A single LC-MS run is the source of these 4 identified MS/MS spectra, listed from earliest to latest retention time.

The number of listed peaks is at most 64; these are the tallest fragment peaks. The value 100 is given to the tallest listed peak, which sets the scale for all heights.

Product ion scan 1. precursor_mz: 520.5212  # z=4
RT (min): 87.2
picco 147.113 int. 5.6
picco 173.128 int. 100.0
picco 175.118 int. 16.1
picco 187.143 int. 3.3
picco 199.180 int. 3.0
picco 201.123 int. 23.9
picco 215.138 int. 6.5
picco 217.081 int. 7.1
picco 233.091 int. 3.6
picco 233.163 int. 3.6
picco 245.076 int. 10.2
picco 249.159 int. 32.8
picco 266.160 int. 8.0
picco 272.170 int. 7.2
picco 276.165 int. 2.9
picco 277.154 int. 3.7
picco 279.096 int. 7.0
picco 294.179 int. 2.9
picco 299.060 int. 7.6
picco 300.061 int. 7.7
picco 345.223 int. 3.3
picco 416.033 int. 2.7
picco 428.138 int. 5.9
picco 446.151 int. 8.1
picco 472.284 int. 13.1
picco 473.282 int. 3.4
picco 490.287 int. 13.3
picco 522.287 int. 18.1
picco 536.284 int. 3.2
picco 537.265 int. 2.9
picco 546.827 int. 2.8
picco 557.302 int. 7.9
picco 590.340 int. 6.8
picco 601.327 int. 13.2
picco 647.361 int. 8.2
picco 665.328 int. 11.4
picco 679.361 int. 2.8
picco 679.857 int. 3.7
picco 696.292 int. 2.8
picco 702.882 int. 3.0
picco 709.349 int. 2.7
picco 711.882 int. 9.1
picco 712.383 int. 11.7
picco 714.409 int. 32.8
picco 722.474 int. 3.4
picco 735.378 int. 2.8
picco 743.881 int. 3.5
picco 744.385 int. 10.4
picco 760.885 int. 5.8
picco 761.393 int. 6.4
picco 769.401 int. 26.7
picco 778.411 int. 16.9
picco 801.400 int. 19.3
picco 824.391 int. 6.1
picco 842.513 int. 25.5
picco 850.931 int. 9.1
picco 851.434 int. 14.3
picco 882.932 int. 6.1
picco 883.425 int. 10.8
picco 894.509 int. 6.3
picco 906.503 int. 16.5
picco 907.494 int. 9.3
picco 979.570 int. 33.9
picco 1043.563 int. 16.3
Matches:
1. SILYDENSIHKIEM[Oxidation]ITR selected as M+1 | 0.99
Modifications: oxidation on M14 | Matched intensity: 66% | From protein: Proteasome subunit alpha type (MEDL_62465, A0A8S3UYV2)
Ion assignments:
picco 147.113 int. 5.6 n/a
picco 173.128 int. 100.0 a_2
picco 175.118 int. 16.1 y_1
picco 187.143 int. 3.3 n/a
picco 199.180 int. 3.0 n/a
picco 201.123 int. 23.9 b_2
picco 215.138 int. 6.5 n/a
picco 217.081 int. 7.1 n/a
picco 233.091 int. 3.6 n/a
picco 233.163 int. 3.6 n/a
picco 245.076 int. 10.2 n/a
picco 249.159 int. 32.8 n/a
picco 266.160 int. 8.0 n/a
picco 272.170 int. 7.2 n/a
picco 276.165 int. 2.9 y_2
picco 277.154 int. 3.7 n/a
picco 279.096 int. 7.0 n/a
picco 294.179 int. 2.9 n/a
picco 299.060 int. 7.6 n/a
picco 300.061 int. 7.7 n/a
picco 345.223 int. 3.3 n/a
picco 416.033 int. 2.7 n/a
picco 428.138 int. 5.9 n/a
picco 446.151 int. 8.1 internal DENS
picco 472.284 int. 13.1 y_4-CH4SO
picco 473.282 int. 3.4 n/a
picco 490.287 int. 13.3 y_8-CH4SO++
picco 522.287 int. 18.1 y_8++
picco 536.284 int. 3.2 y_4
picco 537.265 int. 2.9 n/a
picco 546.827 int. 2.8 n/a
picco 557.302 int. 7.9 n/a
picco 590.340 int. 6.8 n/a
picco 601.327 int. 13.2 y_5-CH4SO
picco 647.361 int. 8.2 y_11-CH4SO++
picco 665.328 int. 11.4 y_5
picco 679.361 int. 2.8 y_11++
picco 679.857 int. 3.7 y_11++ isotope
picco 696.292 int. 2.8 n/a
picco 702.882 int. 3.0 n/a
picco 709.349 int. 2.7 n/a
picco 711.882 int. 9.1 y_12-CH4SO++
picco 712.383 int. 11.7 y_12-CH4SO++ isotope
picco 714.409 int. 32.8 y_6-CH4SO
picco 722.474 int. 3.4 n/a
picco 735.378 int. 2.8 y_12-NH3++
picco 743.881 int. 3.5 y_12++
picco 744.385 int. 10.4 y_12++ isotope
picco 760.885 int. 5.8 n/a
picco 761.393 int. 6.4 n/a
picco 769.401 int. 26.7 y_13-CH4SO++
picco 778.411 int. 16.9 y_6
picco 801.400 int. 19.3 y_13++
picco 824.391 int. 6.1 n/a
picco 842.513 int. 25.5 n/a
picco 850.931 int. 9.1 y_14-CH4SO++
picco 851.434 int. 14.3 y_14-CH4SO++ isotope
picco 882.932 int. 6.1 y_14++
picco 883.425 int. 10.8 n/a
picco 894.509 int. 6.3 n/a
picco 906.503 int. 16.5 y_7
picco 907.494 int. 9.3 n/a
picco 979.570 int. 33.9 y_8-CH4SO
picco 1043.563 int. 16.3 y_8

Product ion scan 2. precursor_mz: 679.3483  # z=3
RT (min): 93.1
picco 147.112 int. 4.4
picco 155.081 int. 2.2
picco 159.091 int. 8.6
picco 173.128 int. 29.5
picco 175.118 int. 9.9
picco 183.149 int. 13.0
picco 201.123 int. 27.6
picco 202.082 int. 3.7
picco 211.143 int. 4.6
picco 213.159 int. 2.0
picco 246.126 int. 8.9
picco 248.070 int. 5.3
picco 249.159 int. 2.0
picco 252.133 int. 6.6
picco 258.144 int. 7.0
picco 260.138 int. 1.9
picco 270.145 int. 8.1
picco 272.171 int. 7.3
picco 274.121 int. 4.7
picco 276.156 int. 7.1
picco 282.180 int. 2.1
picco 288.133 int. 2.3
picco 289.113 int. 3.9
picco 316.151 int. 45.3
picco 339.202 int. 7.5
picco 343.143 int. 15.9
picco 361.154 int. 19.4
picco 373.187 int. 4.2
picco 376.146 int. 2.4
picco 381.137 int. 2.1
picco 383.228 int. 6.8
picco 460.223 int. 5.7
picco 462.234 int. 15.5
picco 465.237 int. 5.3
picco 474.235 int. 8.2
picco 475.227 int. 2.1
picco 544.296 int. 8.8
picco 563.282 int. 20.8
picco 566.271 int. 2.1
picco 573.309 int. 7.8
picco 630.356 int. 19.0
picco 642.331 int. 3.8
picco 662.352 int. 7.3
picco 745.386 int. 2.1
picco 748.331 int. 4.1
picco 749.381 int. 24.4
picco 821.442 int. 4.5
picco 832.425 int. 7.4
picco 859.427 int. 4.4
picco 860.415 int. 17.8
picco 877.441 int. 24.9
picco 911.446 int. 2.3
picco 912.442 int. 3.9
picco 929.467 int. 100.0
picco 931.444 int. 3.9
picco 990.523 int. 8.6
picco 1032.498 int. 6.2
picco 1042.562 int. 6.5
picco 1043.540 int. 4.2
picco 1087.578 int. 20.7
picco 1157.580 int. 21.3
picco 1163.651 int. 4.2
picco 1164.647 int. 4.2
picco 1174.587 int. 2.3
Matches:
1. LSC[Carbamidomethyl]IVSSNSPIQSVTWEK selected as M+1 | 0.95
Modifications: carbamidomethylation on C3 | Matched intensity: 58% | From protein: Uncharacterized protein (MEDL_51380, A0A8S3UDI1)
Ion assignments:
picco 147.112 int. 4.4 y_1
picco 155.081 int. 2.2 n/a
picco 159.091 int. 8.6 imm. W
picco 173.128 int. 29.5 a_2
picco 175.118 int. 9.9 n/a
picco 183.149 int. 13.0 internal PI-CO
picco 201.123 int. 27.6 b_2
picco 202.082 int. 3.7 internal SN
picco 211.143 int. 4.6 internal PI
picco 213.159 int. 2.0 internal IV
picco 246.126 int. 8.9 internal C[Carbamidomethyl]I-CO
picco 248.070 int. 5.3 internal SC[Carbamidomethyl]
picco 249.159 int. 2.0 n/a
picco 252.133 int. 6.6 n/a
picco 258.144 int. 7.0 y_2-H2O
picco 260.138 int. 1.9 internal TW-CO
picco 270.145 int. 8.1 n/a
picco 272.171 int. 7.3 n/a
picco 274.121 int. 4.7 internal C[Carbamidomethyl]I
picco 276.156 int. 7.1 y_2
picco 282.180 int. 2.1 n/a
picco 288.133 int. 2.3 internal TW
picco 289.113 int. 3.9 internal SSN
picco 316.151 int. 45.3 n/a
picco 339.202 int. 7.5 internal PIQ
picco 343.143 int. 15.9 b_3-H2O
picco 361.154 int. 19.4 b_3
picco 373.187 int. 4.2 internal C[Carbamidomethyl]IV
picco 376.146 int. 2.4 internal SSNS
picco 381.137 int. 2.1 n/a
picco 383.228 int. 6.8 n/a
picco 460.223 int. 5.7 internal SC[Carbamidomethyl]IV
picco 462.234 int. 15.5 y_3
picco 465.237 int. 5.3 n/a
picco 474.235 int. 8.2 b_4
picco 475.227 int. 2.1 n/a
picco 544.296 int. 8.8 y_9++
picco 563.282 int. 20.8 y_4
picco 566.271 int. 2.1 n/a
picco 573.309 int. 7.8 b_5
picco 630.356 int. 19.0 n/a
picco 642.331 int. 3.8 b_6-H2O
picco 662.352 int. 7.3 y_5
picco 745.386 int. 2.1 n/a
picco 748.331 int. 4.1 n/a
picco 749.381 int. 24.4 y_6
picco 821.442 int. 4.5 n/a
picco 832.425 int. 7.4 n/a
picco 859.427 int. 4.4 y_7-H2O
picco 860.415 int. 17.8 y_7-NH3
picco 877.441 int. 24.9 y_7
picco 911.446 int. 2.3 n/a
picco 912.442 int. 3.9 n/a
picco 929.467 int. 100.0 n/a
picco 931.444 int. 3.9 n/a
picco 990.523 int. 8.6 y_8
picco 1032.498 int. 6.2 n/a
picco 1042.562 int. 6.5 n/a
picco 1043.540 int. 4.2 n/a
picco 1087.578 int. 20.7 y_9
picco 1157.580 int. 21.3 y_10-NH3
picco 1163.651 int. 4.2 n/a
picco 1164.647 int. 4.2 n/a
picco 1174.587 int. 2.3 n/a

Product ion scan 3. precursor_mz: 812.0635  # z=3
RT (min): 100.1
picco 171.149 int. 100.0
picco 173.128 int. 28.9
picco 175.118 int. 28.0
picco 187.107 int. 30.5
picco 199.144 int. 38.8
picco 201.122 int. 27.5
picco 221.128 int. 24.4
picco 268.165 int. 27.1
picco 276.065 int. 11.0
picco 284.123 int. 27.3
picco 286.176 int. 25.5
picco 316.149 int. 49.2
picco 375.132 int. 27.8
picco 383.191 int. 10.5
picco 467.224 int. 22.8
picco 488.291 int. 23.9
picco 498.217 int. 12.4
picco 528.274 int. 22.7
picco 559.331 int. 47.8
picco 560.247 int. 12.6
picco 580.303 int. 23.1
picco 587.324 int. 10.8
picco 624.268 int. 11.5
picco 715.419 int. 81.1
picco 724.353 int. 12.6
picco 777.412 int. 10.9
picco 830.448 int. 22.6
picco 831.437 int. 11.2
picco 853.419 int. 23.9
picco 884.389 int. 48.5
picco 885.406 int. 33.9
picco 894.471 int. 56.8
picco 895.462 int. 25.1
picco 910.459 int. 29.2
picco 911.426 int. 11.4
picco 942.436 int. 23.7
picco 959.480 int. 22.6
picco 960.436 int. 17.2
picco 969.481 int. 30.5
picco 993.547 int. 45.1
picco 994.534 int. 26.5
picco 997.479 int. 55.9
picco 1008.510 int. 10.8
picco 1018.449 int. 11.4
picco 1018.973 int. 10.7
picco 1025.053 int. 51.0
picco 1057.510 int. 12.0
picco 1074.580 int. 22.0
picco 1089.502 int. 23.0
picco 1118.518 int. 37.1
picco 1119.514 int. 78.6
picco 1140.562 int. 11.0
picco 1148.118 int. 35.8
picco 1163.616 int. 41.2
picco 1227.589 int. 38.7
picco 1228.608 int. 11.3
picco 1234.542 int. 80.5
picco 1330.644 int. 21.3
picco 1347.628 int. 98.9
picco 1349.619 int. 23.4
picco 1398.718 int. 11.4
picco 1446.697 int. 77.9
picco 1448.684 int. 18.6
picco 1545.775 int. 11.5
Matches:
1. VVSLDVDC[Carbamidomethyl]VVLDC[Carbamidomethyl]EDGVAANRK selected as M+1 | 0.99
Modifications: carbamidomethylation on C8 and carbamidomethylation on C13 | Matched intensity: 49% | From protein: Citramalyl-CoA lyase, mitochondrial (MEDL_57689, A0A8S3US95)
Ion assignments:
picco 171.149 int. 100.0 a_2
picco 173.128 int. 28.9 internal SL-CO
picco 175.118 int. 28.0 n/a
picco 187.107 int. 30.5 internal VS
picco 199.144 int. 38.8 b_2
picco 201.122 int. 27.5 internal SL
picco 221.128 int. 24.4 n/a
picco 268.165 int. 27.1 b_3-H2O
picco 276.065 int. 11.0 internal DC[Carbamidomethyl]
picco 284.123 int. 27.3 n/a
picco 286.176 int. 25.5 b_3
picco 316.149 int. 49.2 internal SLD
picco 375.132 int. 27.8 internal VDC[Carbamidomethyl]
picco 383.191 int. 10.5 n/a
picco 467.224 int. 22.8 n/a
picco 488.291 int. 23.9 y_4
picco 498.217 int. 12.4 n/a
picco 528.274 int. 22.7 n/a
picco 559.331 int. 47.8 y_5
picco 560.247 int. 12.6 n/a
picco 580.303 int. 23.1 n/a
picco 587.324 int. 10.8 n/a
picco 624.268 int. 11.5 n/a
picco 715.419 int. 81.1 y_7
picco 724.353 int. 12.6 n/a
picco 777.412 int. 10.9 n/a
picco 830.448 int. 22.6 y_8
picco 831.437 int. 11.2 n/a
picco 853.419 int. 23.9 n/a
picco 884.389 int. 48.5 n/a
picco 885.406 int. 33.9 n/a
picco 894.471 int. 56.8 n/a
picco 895.462 int. 25.1 n/a
picco 910.459 int. 29.2 n/a
picco 911.426 int. 11.4 n/a
picco 942.436 int. 23.7 n/a
picco 959.480 int. 22.6 y_9
picco 960.436 int. 17.2 y_17++
picco 969.481 int. 30.5 b_9-H2O
picco 993.547 int. 45.1 n/a
picco 994.534 int. 26.5 n/a
picco 997.479 int. 55.9 n/a
picco 1008.510 int. 10.8 n/a
picco 1018.449 int. 11.4 n/a
picco 1018.973 int. 10.7 n/a
picco 1025.053 int. 51.0 n/a
picco 1057.510 int. 12.0 n/a
picco 1074.580 int. 22.0 n/a
picco 1089.502 int. 23.0 n/a
picco 1118.518 int. 37.1 n/a
picco 1119.514 int. 78.6 y_10
picco 1140.562 int. 11.0 n/a
picco 1148.118 int. 35.8 n/a
picco 1163.616 int. 41.2 n/a
picco 1227.589 int. 38.7 n/a
picco 1228.608 int. 11.3 n/a
picco 1234.542 int. 80.5 y_11
picco 1330.644 int. 21.3 n/a
picco 1347.628 int. 98.9 y_12
picco 1349.619 int. 23.4 n/a
picco 1398.718 int. 11.4 n/a
picco 1446.697 int. 77.9 y_13
picco 1448.684 int. 18.6 n/a
picco 1545.775 int. 11.5 y_14

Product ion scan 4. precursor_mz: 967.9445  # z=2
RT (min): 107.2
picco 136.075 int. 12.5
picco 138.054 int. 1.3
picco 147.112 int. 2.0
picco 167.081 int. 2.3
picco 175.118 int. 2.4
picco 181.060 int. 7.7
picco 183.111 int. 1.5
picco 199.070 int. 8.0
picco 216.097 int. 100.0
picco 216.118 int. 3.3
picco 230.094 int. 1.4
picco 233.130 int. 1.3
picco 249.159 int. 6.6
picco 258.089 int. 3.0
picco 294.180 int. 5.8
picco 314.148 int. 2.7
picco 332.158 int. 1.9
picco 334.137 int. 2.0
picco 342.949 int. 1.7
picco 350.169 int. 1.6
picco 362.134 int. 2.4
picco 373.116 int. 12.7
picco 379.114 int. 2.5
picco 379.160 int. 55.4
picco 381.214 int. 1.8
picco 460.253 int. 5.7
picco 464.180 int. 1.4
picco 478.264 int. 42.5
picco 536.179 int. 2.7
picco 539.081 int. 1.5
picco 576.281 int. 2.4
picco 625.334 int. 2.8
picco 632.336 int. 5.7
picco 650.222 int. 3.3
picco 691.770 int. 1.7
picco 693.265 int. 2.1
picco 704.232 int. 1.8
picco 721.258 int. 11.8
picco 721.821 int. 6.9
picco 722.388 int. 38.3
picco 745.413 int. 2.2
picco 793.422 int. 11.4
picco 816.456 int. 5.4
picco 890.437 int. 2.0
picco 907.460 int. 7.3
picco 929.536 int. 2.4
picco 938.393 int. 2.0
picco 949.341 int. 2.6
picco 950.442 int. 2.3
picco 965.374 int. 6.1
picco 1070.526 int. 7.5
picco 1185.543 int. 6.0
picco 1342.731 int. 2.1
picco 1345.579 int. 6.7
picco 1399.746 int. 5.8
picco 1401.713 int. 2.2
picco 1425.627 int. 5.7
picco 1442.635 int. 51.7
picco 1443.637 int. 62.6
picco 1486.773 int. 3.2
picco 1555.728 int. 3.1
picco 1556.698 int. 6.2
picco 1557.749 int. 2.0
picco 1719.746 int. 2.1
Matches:
1. SQYLPC[Carbamidomethyl]DYNAPFPSFK selected as M+1 | 0.99
Modifications: carbamidomethylation on C6 | Matched intensity: 83%
Ion assignments:
picco 136.075 int. 12.5 imm. Y
picco 138.054 int. 1.3 n/a
picco 147.112 int. 2.0 y_1
picco 167.081 int. 2.3 n/a
picco 175.118 int. 2.4 n/a
picco 181.060 int. 7.7 n/a
picco 183.111 int. 1.5 n/a
picco 199.070 int. 8.0 b_2-NH3
picco 216.097 int. 100.0 b_2
picco 216.118 int. 3.3 n/a
picco 230.094 int. 1.4 internal PC[Carbamidomethyl]-CO
picco 233.130 int. 1.3 n/a
picco 249.159 int. 6.6 n/a
picco 258.089 int. 3.0 internal PC[Carbamidomethyl]
picco 294.180 int. 5.8 y_2
picco 314.148 int. 2.7 internal FPS-H2O
picco 332.158 int. 1.9 internal FPS
picco 334.137 int. 2.0 n/a
picco 342.949 int. 1.7 n/a
picco 350.169 int. 1.6 n/a
picco 362.134 int. 2.4 b_3-NH3
picco 373.116 int. 12.7 internal PC[Carbamidomethyl]D
picco 379.114 int. 2.5 n/a
picco 379.160 int. 55.4 b_3
picco 381.214 int. 1.8 y_3
picco 460.253 int. 5.7 y_4-H2O
picco 464.180 int. 1.4 n/a
picco 478.264 int. 42.5 y_4
picco 536.179 int. 2.7 internal PC[Carbamidomethyl]DY
picco 539.081 int. 1.5 n/a
picco 576.281 int. 2.4 internal PFPSF
picco 625.334 int. 2.8 y_5
picco 632.336 int. 5.7 n/a
picco 650.222 int. 3.3 internal PC[Carbamidomethyl]DYN
picco 691.770 int. 1.7 n/a
picco 693.265 int. 2.1 n/a
picco 704.232 int. 1.8 n/a
picco 721.258 int. 11.8 internal PC[Carbamidomethyl]DYNA
picco 721.821 int. 6.9 y_12++
picco 722.388 int. 38.3 y_6
picco 745.413 int. 2.2 n/a
picco 793.422 int. 11.4 y_7
picco 816.456 int. 5.4 n/a
picco 890.437 int. 2.0 y_8-NH3
picco 907.460 int. 7.3 y_8
picco 929.536 int. 2.4 n/a
picco 938.393 int. 2.0 n/a
picco 949.341 int. 2.6 n/a
picco 950.442 int. 2.3 n/a
picco 965.374 int. 6.1 n/a
picco 1070.526 int. 7.5 y_9
picco 1185.543 int. 6.0 y_10
picco 1342.731 int. 2.1 n/a
picco 1345.579 int. 6.7 y_11
picco 1399.746 int. 5.8 n/a
picco 1401.713 int. 2.2 n/a
picco 1425.627 int. 5.7 n/a
picco 1442.635 int. 51.7 y_12
picco 1443.637 int. 62.6 y_12 isotope
picco 1486.773 int. 3.2 n/a
picco 1555.728 int. 3.1 y_13
picco 1556.698 int. 6.2 n/a
picco 1557.749 int. 2.0 n/a
picco 1719.746 int. 2.1 n/a

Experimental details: Organism(s): Mytilus edulis. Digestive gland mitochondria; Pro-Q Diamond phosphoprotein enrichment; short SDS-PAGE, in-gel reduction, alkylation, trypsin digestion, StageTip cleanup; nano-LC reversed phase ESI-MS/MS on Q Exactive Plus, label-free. Experimental condition: material: digestive gland mitochondria; extract: phosphoprotein enrichment; treatment: normoxic control. For digestion, trypsin was used.